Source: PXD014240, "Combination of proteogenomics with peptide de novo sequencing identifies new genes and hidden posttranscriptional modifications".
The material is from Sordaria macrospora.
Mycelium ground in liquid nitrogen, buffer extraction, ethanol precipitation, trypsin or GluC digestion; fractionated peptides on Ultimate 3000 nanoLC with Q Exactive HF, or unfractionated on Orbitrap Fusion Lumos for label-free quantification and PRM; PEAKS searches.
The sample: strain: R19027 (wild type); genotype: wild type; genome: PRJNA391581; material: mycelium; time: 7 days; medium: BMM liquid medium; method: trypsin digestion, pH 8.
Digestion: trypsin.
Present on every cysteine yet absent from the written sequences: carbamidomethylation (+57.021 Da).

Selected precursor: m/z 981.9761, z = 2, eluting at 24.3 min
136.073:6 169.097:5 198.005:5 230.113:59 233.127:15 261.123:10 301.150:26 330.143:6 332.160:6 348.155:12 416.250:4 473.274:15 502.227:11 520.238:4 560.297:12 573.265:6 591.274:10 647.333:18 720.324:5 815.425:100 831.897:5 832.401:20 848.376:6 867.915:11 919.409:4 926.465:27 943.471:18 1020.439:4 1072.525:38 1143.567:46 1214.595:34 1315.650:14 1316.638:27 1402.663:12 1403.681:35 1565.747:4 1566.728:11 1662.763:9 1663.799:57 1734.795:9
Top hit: TQAPYSTAAEQPASSGPATK - 0.99
Mods: none; Calculated monoisotopic mass: 1961.9330 Da; Mass error: +2.3 ppm; Intensity explained: 73%; Bonds covered: 14 of 19; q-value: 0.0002; Organism: Sordaria macrospora; Residues whose order the peaks leave open: T1-Q2, P12-A13, P17-K20
Peak labels: y4 = 416.250, y5 +G = 473.274, y6 +S = 560.297, y7 +S = 647.333, y9 +PA = 815.425, y10 +Q = 943.471, y11 +E = 1072.525, y12 +A = 1143.567, y13 +A = 1214.595, y14 +T = 1315.650, y15 +S = 1402.663, y16 +Y = 1565.747, y17^2 +P = 831.897, b2 +TQ = 230.113, b3 +A = 301.150, b13 = 1316.638, y10-17 = 926.465, int(AP) = 169.097, int(PY-28) = 233.127, int(PY) = 261.123, int(PYS-18) = 330.143, int(APY) = 332.160, int(PYS) = 348.155, int(PYSTA) = 520.238, int(PYSTAA) = 591.274